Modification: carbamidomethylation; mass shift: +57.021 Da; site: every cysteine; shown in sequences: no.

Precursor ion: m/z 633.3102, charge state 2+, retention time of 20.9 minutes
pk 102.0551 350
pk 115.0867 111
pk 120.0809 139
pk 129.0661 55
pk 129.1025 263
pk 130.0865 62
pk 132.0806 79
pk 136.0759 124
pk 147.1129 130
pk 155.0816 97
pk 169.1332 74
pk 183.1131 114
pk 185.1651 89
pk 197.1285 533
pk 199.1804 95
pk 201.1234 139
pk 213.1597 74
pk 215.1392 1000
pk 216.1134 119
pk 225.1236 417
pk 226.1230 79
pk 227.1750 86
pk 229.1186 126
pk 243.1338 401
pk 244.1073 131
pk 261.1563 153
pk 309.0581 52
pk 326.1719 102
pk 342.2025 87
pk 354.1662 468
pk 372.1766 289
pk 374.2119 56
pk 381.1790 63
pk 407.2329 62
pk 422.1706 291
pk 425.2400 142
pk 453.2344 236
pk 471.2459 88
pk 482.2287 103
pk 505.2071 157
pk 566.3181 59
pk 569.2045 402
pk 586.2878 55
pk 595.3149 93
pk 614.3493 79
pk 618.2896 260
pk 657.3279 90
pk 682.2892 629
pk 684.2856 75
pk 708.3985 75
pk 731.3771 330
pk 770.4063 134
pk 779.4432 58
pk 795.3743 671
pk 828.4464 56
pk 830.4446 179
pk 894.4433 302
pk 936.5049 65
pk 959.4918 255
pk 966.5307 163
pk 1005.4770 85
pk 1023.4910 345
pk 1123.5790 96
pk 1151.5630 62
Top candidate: ELEVLLM(ox)CN(deam)K
Certainty: very high
PTMs: oxidation on M7 and deamidation on N9
Elemental formula: C53H92N12O19S2
Calculated monoisotopic mass: 1264.6043 Da
Mass error: +1.2 ppm
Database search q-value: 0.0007
Protein match: Large ribosomal subunit protein eL32 (RPL32, P62910)
Position in protein: 84-93
Observed mass: 1264.606 Da
Order not shown by the fragments: E1-L2, C8-N9
Peak assignments:
pk 102.0551 350 a1
pk 115.0867 111 unassigned
pk 120.0809 139 unassigned
pk 129.0661 55 unassigned
pk 129.1025 263 y1-H2O
pk 130.0865 62 y1-NH3
pk 132.0806 79 unassigned
pk 136.0759 124 unassigned
pk 147.1129 130 y1
pk 155.0816 97 unassigned
pk 169.1332 74 unassigned
pk 183.1131 114 unassigned
pk 185.1651 89 int(VL-CO)
pk 197.1285 533 unassigned
pk 199.1804 95 int(LL-CO)
pk 201.1234 139 int(EV-CO)
pk 213.1597 74 int(VL)
pk 215.1392 1000 a2
pk 216.1134 119 unassigned
pk 225.1236 417 b2-H2O
pk 226.1230 79 unassigned
pk 227.1750 86 int(LL)
pk 229.1186 126 int(EV)
pk 243.1338 401 b2
pk 244.1073 131 unassigned
pk 261.1563 153 unassigned
pk 309.0581 52 unassigned
pk 326.1719 102 unassigned
pk 342.2025 87 int(LEV)
pk 354.1662 468 b3-H2O
pk 372.1766 289 b3
pk 374.2119 56 int(LLM(ox))
pk 381.1790 63 unassigned
pk 407.2329 62 unassigned
pk 422.1706 291 y3
pk 425.2400 142 unassigned
pk 453.2344 236 b4-H2O
pk 471.2459 88 b4
pk 482.2287 103 unassigned
pk 505.2071 157 y4-CH4SO
pk 566.3181 59 b5-H2O
pk 569.2045 402 y4
pk 586.2878 55 unassigned
pk 595.3149 93 unassigned
pk 614.3493 79 unassigned
pk 618.2896 260 y5-CH4SO
pk 657.3279 90 unassigned
pk 682.2892 629 y5
pk 684.2856 75 unassigned
pk 708.3985 75 unassigned
pk 731.3771 330 y6-CH4SO
pk 770.4063 134 unassigned
pk 779.4432 58 unassigned
pk 795.3743 671 y6
pk 828.4464 56 unassigned
pk 830.4446 179 y7-CH4SO
pk 894.4433 302 y7
pk 936.5049 65 unassigned
pk 959.4918 255 y8-CH4SO
pk 966.5307 163 unassigned
pk 1005.4770 85 y8-H2O
pk 1023.4910 345 y8
pk 1123.5790 96 unassigned
pk 1151.5630 62 unassigned

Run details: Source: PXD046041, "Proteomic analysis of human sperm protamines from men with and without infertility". The sample was sourced from Homo sapiens. Experimental condition: material: sperm; extract: acid-extracted protamines, gel bands of protamine 1 and 2. Proteins were digested with trypsin. Acquisition was done on Orbitrap Fusion Lumos.